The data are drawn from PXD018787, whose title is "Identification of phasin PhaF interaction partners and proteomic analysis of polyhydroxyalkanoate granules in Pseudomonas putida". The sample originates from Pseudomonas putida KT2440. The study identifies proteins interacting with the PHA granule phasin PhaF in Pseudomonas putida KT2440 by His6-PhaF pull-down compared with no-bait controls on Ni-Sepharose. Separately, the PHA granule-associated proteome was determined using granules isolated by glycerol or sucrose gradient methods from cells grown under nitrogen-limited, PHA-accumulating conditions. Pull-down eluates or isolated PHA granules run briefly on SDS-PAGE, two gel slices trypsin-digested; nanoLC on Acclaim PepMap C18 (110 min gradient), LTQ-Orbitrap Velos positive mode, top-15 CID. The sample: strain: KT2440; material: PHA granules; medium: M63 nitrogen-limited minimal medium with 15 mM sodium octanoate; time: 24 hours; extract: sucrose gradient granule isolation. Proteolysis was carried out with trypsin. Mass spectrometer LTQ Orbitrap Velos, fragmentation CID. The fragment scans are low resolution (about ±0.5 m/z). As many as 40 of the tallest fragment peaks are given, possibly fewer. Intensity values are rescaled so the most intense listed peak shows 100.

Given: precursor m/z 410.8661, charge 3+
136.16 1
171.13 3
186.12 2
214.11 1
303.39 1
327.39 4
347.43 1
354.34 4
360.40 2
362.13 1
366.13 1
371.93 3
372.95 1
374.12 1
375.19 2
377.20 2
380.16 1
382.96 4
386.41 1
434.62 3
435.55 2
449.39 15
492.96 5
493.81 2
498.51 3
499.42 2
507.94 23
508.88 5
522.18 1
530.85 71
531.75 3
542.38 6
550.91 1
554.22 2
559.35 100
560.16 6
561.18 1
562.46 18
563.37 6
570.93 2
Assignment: LGYDEVH[Carbamidomethyl]NAR - 85%
Modified residues: carbamidomethylation on H7 | Theoretical neutral mass: 1229.5789 Da | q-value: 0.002 | Source protein: Outer membrane porin F (oprF, Q88L46) | Organism: Pseudomonas putida | Measured neutral mass: 1229.576 Da
Annotated peaks:
171.13: b_2
327.39: y_5^2
360.40: y_3
449.39: b_4 or y_7^2
530.85: y_8^2
559.35: y_9^2